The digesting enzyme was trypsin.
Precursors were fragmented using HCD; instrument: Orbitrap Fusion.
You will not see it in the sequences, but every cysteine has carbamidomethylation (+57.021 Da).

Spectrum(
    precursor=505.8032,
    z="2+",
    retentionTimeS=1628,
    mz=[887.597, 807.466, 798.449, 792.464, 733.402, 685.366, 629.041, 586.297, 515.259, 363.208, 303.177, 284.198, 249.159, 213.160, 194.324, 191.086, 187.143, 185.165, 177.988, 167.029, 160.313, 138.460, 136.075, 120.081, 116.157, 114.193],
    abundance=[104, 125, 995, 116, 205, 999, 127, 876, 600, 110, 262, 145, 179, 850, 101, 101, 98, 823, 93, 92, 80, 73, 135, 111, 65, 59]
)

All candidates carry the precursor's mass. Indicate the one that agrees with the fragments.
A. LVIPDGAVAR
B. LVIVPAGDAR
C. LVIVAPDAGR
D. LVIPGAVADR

Choice C (LVIVAPDAGR). b and y ions with a match: 3 for A, 4 for B, 6 for C and 3 for D.

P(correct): 99%
Peaks accounted for: 185.165 [a2], 213.160 [b2], 284.198 [IVA internal], 303.177 [y3], 515.259 [y5], 586.297 [y6], 685.366 [y7], 798.449 [y8]